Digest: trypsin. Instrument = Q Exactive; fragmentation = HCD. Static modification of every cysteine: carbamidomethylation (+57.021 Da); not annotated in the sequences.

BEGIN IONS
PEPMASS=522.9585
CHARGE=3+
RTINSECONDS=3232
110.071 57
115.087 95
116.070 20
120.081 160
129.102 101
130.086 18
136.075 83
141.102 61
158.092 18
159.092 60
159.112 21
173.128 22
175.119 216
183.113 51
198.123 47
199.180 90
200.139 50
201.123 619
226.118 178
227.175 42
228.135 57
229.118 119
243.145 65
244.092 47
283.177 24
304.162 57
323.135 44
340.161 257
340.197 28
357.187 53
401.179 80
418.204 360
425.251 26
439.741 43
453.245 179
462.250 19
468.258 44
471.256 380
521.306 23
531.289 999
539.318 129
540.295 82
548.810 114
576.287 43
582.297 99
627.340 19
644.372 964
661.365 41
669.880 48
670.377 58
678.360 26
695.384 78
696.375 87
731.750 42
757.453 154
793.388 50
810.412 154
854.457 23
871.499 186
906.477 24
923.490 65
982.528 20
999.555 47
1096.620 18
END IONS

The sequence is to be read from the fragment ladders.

In neutral form, the 3+ precursor at m/z 522.9585 has a mass of 1565.854 Da.

From a start of water plus a proton (19.018), the y ions read from the C-terminal end:
y1 175.119: +156.101 = R
y2 304.162: +129.043 = E
y3 418.204: +114.042 = N
y4 531.289: +113.085 = L/I
y5 644.372: +113.083 = L/I
y6 757.453: +113.081 = L/I
y7 871.499: +114.046 = N
y8 999.555: +128.056 = Q
y9 1096.620: +97.065 = P
MH+ exceeds the last y ion by 470.24, corresponding to an open gap

b series from the N-terminal end, starting value H+ (1.007):
b2 229.118: +228.111 = a gap, perhaps D + L/I, or E + V, or M + P
b ion 471.256: +242.138 = a gap, perhaps E + L/I, or K + N
b ion 696.375: +225.119 = a gap, perhaps P + Q
b ion 810.412: +114.037 = N
b ion 923.490: +113.078 = L/I

Result: [228.111 Da][242.138 Da]PQNLLLNER, incomplete where a mass is shown. L stands for leucine or isoleucine, which have the same mass.

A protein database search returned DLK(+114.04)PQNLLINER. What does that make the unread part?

228.111 = DL (calculated 228.111)
242.138 = K(+114.04) (calculated 242.138)
Calculated mass 1565.853 Da; observed 1565.854 Da.

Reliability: 0.99
Fragment annotation: 158.092: y1-NH3 | 175.119: y1 | 198.123: internal PQ-CO | 199.180: internal LL-CO | 200.139: internal NL-CO | 201.123: a2 | 226.118: internal PQ | 227.175: internal LL | 228.135: internal NL | 229.118: b2 | 244.092: internal NE | 304.162: y2 | 340.161: internal PQN | 340.197: internal K(+114.04)P | 401.179: y3-NH3 | 418.204: y3 | 453.245: b3-H2O | 462.250: b7(2+) | 468.258: internal K(+114.04)PQ | 471.256: b3 | 531.289: y4 | 540.295: y9-NH3(2+) | 548.810: y9(2+) | 582.297: internal K(+114.04)PQN | 627.340: y5-NH3 | 644.372: y5 | 661.365: y10-NH3(2+) | 669.880: y10(2+) | 670.377: y10(2+) 13C | 678.360: b5-H2O | 696.375: b5 | 757.453: y6 | 793.388: b6-NH3 | 810.412: b6 | 871.499: y7 | 906.477: b7-NH3 | 923.490: b7 | 982.528: y8-NH3 | 999.555: y8 | 1096.620: y9